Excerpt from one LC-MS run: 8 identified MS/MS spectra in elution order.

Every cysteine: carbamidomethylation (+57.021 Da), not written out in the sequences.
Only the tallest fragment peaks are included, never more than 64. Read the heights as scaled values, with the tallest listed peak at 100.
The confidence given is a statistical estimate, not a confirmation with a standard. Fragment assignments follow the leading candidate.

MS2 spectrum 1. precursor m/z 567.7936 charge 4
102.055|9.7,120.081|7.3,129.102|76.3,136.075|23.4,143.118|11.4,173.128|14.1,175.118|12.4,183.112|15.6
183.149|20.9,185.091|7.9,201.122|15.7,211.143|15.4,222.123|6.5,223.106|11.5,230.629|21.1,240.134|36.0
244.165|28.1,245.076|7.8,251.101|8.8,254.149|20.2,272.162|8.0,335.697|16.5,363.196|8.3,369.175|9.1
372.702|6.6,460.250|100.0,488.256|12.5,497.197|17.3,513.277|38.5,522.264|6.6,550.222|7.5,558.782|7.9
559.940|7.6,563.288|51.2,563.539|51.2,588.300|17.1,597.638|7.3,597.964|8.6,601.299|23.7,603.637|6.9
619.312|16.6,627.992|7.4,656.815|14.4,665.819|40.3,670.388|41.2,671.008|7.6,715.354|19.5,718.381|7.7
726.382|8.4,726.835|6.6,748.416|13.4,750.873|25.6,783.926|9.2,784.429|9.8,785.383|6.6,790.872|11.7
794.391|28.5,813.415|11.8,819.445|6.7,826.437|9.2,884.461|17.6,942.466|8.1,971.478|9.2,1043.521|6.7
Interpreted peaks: y1 +R (175.118) | y3 +ST (363.196) | y4 +P (460.250) | y4^2 (230.629) | y6 +PL (670.388) | y6^2 (335.697) | y13^2 (748.416) | y14^2 +A (783.926) | y15^2 +A (819.445) | y17^3 +DE (627.992) | y18^3 +E (671.008) | b16^3 (603.637) | b2-H2O (240.134) | b3-H2O (369.175) | b3-H2O^2 (185.091) | b13-H2O^2 (726.835) | b14-H2O^2 (790.872) | a1 (102.055) | prec-H2O^4 (563.288) | prec-NH3^4 (563.539) | y14^2 isotope (784.429)
Hits:
  EKEDEAASVRPEEKPLPSTR [0.90]
Matched intensity: 39%
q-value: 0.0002
Probably co-isolated: ISAVEGTTSHVNASATR/3 at m/z 567.62, with b2 (201.122) | b3 (272.162) | y6 (619.312) | y7 (718.381) | y10 (1043.521)

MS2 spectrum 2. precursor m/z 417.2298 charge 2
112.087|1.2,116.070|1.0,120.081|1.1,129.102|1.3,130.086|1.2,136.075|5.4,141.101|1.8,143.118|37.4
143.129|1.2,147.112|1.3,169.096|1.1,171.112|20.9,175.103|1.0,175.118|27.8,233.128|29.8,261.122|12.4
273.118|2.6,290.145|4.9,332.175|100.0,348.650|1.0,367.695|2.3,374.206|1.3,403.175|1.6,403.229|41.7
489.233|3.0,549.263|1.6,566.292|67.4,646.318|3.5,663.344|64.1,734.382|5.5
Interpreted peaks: y1 +R (175.118) | y2 +D (290.145) | y3 +L (403.229) | y4 +Y (566.292) | y5 +P (663.344) | y5^2 (332.175) | y6 +A (734.382) | y6^2 (367.695) | b2 +VA (171.112) | y2-NH3 (273.118) | y4-NH3 (549.263) | y5-NH3 (646.318) | a2 (143.118) | int(AP-CO) (141.101) | int(AP) (169.096) | int(PY-CO) (233.128) | int(PY) (261.122) | int(PYL) (374.206) | int(PYLD) (489.233) | Imm-R-NH3 (112.087) | Imm-Y (136.075)
Hits:
  VAPYLDR [0.99]
Matched intensity: 98%
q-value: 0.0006
From protein: Eukaryotic translation initiation factor 3 subunit E (AXG93_3960s1480, A0A176VI58)
Location: 10-16

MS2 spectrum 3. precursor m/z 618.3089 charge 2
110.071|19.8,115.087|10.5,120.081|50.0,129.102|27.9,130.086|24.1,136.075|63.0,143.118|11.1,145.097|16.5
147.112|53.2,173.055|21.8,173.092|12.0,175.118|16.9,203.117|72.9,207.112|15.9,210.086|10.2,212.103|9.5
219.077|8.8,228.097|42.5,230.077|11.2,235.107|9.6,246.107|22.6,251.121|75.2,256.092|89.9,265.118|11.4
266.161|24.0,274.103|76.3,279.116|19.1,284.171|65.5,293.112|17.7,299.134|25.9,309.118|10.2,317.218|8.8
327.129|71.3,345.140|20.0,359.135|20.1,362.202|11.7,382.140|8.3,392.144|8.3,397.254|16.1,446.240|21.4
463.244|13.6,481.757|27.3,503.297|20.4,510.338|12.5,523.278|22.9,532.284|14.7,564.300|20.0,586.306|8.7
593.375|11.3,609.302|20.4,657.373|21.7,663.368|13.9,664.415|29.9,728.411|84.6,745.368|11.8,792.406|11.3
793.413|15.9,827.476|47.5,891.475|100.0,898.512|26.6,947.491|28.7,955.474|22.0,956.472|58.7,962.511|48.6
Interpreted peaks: y1 +K (147.112) | y2 +H (284.171) | y3 +L (397.254) | y4 +L (510.338) | y5 +M(+15.99) (657.373) | y6 +A (728.411) | y7 +Y (891.475) | y7^2 (446.240) | y8 +A (962.511) | y8^2 (481.757) | y9^2 +T (532.284) | b2 +DG (173.055) | b3 +T (274.103) | b4 +A (345.140) | y1-H2O (129.102) | y1-NH3 (130.086) | y2-H2O (266.161) | y5-CH4SO (593.375) | y6-CH4SO (664.415) | y7-CH4SO (827.476) | y8-CH4SO (898.512) | y9-H2O^2 (523.278) | b3-H2O (256.092) | b4-H2O (327.129) | a3 (246.107) | prec-CH4SO^2 (586.306) | prec-H2O^2 (609.302) | int(TA-CO) (145.097) | int(TA) (173.092) | int(AY-CO) (207.112) | int(AM(+15.99)) (219.077) | int(AY) (235.107) | int(YAM(+15.99)) (382.140) | Imm-H (110.071) | Imm-Y (136.075)
Hits:
  DGTAYAM(+15.99)LLHK [0.99]
Matched intensity: 64%
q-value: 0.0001
Probably co-isolated: FMYEVTTGTGK/2 at m/z 617.29, with b2 (279.116) | y4 (362.202) | y6 (564.300) | y7 (663.368) | y8 (792.406) | y9 (955.474)

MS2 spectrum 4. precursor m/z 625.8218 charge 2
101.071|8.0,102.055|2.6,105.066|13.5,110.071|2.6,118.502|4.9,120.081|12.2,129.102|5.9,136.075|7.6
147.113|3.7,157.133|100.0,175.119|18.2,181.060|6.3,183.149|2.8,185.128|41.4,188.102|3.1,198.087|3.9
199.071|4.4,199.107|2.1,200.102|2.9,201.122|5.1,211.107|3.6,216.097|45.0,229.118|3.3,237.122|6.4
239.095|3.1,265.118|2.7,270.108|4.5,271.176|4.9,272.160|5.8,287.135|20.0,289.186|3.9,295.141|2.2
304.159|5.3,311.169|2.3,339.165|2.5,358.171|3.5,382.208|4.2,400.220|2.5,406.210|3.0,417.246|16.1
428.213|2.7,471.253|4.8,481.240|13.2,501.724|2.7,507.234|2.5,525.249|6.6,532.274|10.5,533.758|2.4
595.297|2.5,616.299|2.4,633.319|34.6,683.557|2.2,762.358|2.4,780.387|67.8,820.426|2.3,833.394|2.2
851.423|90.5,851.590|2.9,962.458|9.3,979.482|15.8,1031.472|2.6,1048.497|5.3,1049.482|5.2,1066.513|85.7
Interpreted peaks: y1 +R (175.119) | y2 +E (304.159) | y3 +L (417.246) | y4 +D (532.274) | y5 +T (633.319) | y6 +F (780.387) | y7 +A (851.423) | y8 +Q (979.482) | y9 +S (1066.513) | y9^2 (533.758) | b2 +AI (185.128) | b3 +S (272.160) | b4 +Q (400.220) | b5 +A (471.253) | y2-NH3 (287.135) | y5-NH3 (616.299) | y8-NH3 (962.458) | y8-H2O^2 (481.240) | y9-H2O (1048.497) | y9-NH3 (1049.482) | y9-NH3^2 (525.249) | b4-H2O (382.208) | a2 (157.133) | int(SQ-CO) (188.102) | int(SQ-H2O) (198.087) | int(QA) (200.102) | int(IS) (201.122) | int(SQ) (216.097) | int(DL) (229.118) | Imm-Q (101.071) | Imm-E (102.055) | Imm-F (120.081)
Hits:
  AISQAFTDLER [0.99]
Matched intensity: 84%
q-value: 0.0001

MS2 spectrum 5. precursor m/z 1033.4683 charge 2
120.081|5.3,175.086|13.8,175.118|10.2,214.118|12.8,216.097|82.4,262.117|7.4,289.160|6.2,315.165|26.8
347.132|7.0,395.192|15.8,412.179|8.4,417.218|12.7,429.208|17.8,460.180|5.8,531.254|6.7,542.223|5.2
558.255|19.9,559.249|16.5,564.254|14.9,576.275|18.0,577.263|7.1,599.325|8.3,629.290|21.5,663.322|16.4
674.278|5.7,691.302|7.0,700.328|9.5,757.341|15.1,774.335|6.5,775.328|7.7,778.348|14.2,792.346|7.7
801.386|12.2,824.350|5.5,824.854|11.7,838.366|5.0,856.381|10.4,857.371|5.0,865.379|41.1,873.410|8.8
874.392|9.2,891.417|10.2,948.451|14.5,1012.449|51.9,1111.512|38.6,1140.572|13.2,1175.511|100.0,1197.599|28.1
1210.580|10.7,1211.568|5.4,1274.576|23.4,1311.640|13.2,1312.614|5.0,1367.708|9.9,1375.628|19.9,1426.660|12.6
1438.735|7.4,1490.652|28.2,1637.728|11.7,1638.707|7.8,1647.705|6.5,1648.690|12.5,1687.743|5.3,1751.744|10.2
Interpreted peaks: y1 +R (175.118) | y2 +N (289.160) | y3 +Q (417.218) | y4 +M(+15.99) (564.254) | y5 +V (663.322) | y6 +D (778.348) | y7 +S (865.379) | y8 +F (1012.449) | y9 +Y (1175.511) | y10 +V (1274.576) | y11 +T (1375.628) | y12 +D (1490.652) | y13 +F (1637.728) | b2 +TN (216.097) | b3 +V (315.165) | b4 +N (429.208) | b5 +F (576.275) | b6 +D (691.302) | b7 +T (792.346) | b8 +V (891.417) | y5-CH4SO (599.325) | y7-CH4SO (801.386) | y8-CH4SO (948.451) | y9-CH4SO (1111.512) | y10-CH4SO (1210.580) | y12-CH4SO (1426.660) | b4-NH3 (412.179) | b5-NH3 (559.249) | b6-NH3 (674.278) | b7-H2O (774.335) | b7-NH3 (775.328) | b8-H2O (873.410) | b8-NH3 (874.392) | int(NV) (214.118) | int(NF) (262.117) | Imm-F (120.081)
Hits:
  TNVNFDTVYFSDVM(+15.99)QNR [0.99]
Matched intensity: 71%
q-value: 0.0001
From protein: Peroxidase (AXG93_2318s1390, A0A176VQ06)
Location: 250-266

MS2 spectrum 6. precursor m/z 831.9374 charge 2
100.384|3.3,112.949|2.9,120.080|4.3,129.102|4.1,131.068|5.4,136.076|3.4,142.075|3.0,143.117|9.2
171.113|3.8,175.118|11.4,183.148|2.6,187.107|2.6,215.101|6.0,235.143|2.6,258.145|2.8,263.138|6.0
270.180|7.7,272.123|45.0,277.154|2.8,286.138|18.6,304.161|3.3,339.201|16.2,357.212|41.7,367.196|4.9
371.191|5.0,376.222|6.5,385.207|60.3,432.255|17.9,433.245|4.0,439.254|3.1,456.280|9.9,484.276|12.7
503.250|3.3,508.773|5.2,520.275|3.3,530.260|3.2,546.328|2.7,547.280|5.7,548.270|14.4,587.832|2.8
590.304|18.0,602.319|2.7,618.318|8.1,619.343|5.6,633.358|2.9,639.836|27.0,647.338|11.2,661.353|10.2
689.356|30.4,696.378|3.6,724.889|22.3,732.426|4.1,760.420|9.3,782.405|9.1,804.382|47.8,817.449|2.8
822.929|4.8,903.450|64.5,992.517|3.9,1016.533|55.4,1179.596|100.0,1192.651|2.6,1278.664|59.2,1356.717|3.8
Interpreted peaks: y1 +R (175.118) | y2 +E (304.161) | y3 +K (432.255) | y4 +D (547.280) | y5 +A (618.318) | y6 +A (689.356) | y7 +D (804.382) | y8 +V (903.450) | y9 +L (1016.533) | y9^2 (508.773) | y10 +Y (1179.596) | y10^2 (590.304) | y11 +V (1278.664) | y11^2 (639.836) | y12^2 +I (696.378) | y13^2 +G (724.889) | y14^2 +D (782.405) | b2 +VD (215.101) | b3 +G (272.123) | b4 +I (385.207) | b5 +V (484.276) | b6 +Y (647.338) | b7 +L (760.420) | y4-NH3 (530.260) | b4-H2O (367.196) | a2 (187.107) | a4 (357.212) | a5 (456.280) | a6 (619.343) | a7 (732.426) | prec-H2O^2 (822.929) | int(GI-CO) (143.117) | int(GI) (171.113) | int(VY-CO) (235.143) | int(KE) (258.145) | int(VY) (263.138) | int(GIV) (270.180) | int(YL) (277.154) | int(DGI) (286.138) | int(IVY) (376.222) | int(GIVY) (433.245) | Imm-Y (136.076)
Hits:
  VDGIVYLVDAADKER [0.99]
Matched intensity: 88%
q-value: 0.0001
From protein: GTP-binding protein SAR1A (AXG93_3932s1170, A0A176VJ02)
Location: 432-446

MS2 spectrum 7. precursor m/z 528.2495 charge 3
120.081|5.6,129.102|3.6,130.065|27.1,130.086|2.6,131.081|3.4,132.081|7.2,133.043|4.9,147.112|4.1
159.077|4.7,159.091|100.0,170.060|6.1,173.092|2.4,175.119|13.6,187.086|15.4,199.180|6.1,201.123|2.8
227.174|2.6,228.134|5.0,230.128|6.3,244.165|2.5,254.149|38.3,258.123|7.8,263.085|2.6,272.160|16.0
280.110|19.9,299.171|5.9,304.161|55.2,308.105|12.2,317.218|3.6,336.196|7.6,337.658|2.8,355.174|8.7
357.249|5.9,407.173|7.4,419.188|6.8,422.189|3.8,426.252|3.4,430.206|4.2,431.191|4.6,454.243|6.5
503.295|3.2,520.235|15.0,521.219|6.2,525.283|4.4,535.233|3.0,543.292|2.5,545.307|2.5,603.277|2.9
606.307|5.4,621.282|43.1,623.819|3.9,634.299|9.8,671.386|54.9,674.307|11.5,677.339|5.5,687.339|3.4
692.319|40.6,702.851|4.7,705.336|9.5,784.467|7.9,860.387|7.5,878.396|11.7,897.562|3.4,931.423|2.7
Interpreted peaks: y1 +R (175.119) | y2 +E (304.161) | y3 +D (419.188) | y4 +T (520.235) | y5 +T (621.282) | y6 +A (692.319) | y7 +W (878.396) | b2 +CF (308.105) | b3 +V (407.173) | b5 +GG (521.219) | b6 +L (634.299) | b7 +A (705.336) | y5-H2O (603.277) | y6-H2O (674.307) | y6-H2O^2 (337.658) | y7-H2O (860.387) | y7-NH3^2 (431.191) | y8-H2O (931.423) | y13-H2O^2 (702.851) | a1 (133.043) | a2 (280.110) | a6 (606.307) | a7 (677.339) | int(AT) (173.092) | int(GGL) (228.134) | int(AW-CO) (230.128) | int(AW) (258.123) | int(GGLA) (299.171) | int(AWAT) (430.206) | Imm-F (120.081) | Imm-W (159.091)
Hits:
  CFVGGLAWATTDER [0.99]
Matched intensity: 62%
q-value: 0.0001
Probably co-isolated: ASLIPAWVAK/2 at m/z 528.32, with y1 (147.112) | b2 (159.077) | b3 (272.160) | y3 (317.218) | y4 (503.295) | y6 (671.386) | y7 (784.467)

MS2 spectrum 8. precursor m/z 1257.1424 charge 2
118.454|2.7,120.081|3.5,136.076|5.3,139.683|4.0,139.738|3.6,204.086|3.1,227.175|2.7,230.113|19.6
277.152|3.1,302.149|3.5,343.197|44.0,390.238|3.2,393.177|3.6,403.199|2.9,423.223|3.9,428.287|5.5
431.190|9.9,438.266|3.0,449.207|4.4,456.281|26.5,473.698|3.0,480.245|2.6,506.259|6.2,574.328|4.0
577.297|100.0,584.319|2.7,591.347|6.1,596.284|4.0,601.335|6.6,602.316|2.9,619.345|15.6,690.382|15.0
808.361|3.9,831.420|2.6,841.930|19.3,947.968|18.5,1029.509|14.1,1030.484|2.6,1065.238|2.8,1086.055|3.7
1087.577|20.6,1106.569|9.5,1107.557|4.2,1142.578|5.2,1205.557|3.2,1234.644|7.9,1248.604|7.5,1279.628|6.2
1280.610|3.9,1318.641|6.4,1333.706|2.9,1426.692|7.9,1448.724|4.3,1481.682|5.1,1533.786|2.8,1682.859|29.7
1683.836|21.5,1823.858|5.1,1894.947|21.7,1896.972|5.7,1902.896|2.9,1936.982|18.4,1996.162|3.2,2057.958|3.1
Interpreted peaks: y3 +FEK (423.223) | y4 +G (480.245) | y5 +P (577.297) | y6 +L (690.382) | y10 (1087.577) | y11 +F (1234.644) | y12 +V (1333.706) | y13 +D (1448.724) | y15 +PH (1682.859) | y15^2 (841.930) | y17 +PD (1894.947) | y17^2 (947.968) | y18^2 +Y (1029.509) | y19^2 +L (1086.055) | y20^2 +L (1142.578) | b2 +TQ (230.113) | b3 +L (343.197) | b4 +L (456.281) | b5 +Y (619.345) | b7 +PD (831.420) | b11 (1279.628) | b12 +F (1426.692) | b17 (1936.982) | b4-H2O (438.266) | b5-H2O (601.335) | b5-NH3 (602.316) | a4 (428.287) | a5 (591.347) | prec-NH3^2 (1248.604) | int(LL) (227.175) | int(LY) (277.152) | int(PGF) (302.149) | int(LLY) (390.238) | int(PGFE) (431.190) | int(PHDVF) (596.284) | Imm-F (120.081) | Imm-Y (136.076)
Hits:
  TQLLYPDPHDVFPSNVLPGFEK [0.99]
Matched intensity: 79%
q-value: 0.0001

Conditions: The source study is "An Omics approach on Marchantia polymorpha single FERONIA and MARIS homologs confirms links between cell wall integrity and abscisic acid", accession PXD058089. The sample derives from Marchantia polymorpha. Conditions of this sample: run type: fraction series; material: thallus with rhizoids; pooled conditions: Tak-1, Tak-2, Mpfer-1, Mpmri-1; extract: strong cation exchange fractionation; fraction: SCX fraction 7. Peptides were generated by digestion with trypsin. Recorded with HCD fragmentation (instrument: Q Exactive Plus).